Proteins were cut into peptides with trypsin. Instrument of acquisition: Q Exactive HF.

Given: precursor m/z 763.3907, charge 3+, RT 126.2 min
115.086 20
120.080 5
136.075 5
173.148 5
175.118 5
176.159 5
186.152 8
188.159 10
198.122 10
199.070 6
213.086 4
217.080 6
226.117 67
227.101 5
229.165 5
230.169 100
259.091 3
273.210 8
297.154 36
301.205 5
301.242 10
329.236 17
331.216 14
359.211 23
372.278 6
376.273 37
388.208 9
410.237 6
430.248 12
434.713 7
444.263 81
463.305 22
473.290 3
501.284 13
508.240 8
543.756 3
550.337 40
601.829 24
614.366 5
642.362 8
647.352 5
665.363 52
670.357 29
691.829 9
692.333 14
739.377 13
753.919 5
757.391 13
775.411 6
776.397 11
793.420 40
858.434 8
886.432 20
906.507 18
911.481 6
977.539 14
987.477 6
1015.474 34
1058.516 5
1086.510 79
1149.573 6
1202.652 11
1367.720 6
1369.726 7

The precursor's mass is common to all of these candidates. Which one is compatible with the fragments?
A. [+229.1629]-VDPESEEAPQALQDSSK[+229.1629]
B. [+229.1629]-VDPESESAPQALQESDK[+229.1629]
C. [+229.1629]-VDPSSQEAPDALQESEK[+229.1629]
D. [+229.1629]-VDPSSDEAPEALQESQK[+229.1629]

[+229.1629]-VDPESEEAPQALQDSSK[+229.1629], choice A.

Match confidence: firm, 99%
Ion assignments: 198.122 (internal-PQ-CO), 199.070 (internal-ES-H2O), 213.086 (internal-DP), 217.080 (internal-ES), 226.117 (internal-PQ), 227.101 (internal-PE), 230.169 (tag ion), 259.091 (internal-EE), 297.154 (internal-APQ), 301.242 (a1), 329.236 (b1), 376.273 (y1), 388.208 (y5-H2O 2+), 410.237 (internal-PQAL), 444.263 (b2), 463.305 (y2), 550.337 (y3), 601.829 (y9 2+), 642.362 (a4), 647.352 (y4-H2O), 665.363 (y4), 670.357 (b4), 739.377 (b5-H2O), 757.391 (b5), 775.411 (y5-H2O), 776.397 (y5-NH3), 793.420 (y5), 858.434 (a6), 886.432 (b6), 906.507 (y6), 977.539 (y7), 987.477 (a7), 1015.474 (b7), 1058.516 (a8), 1086.510 (b8), 1202.652 (y9)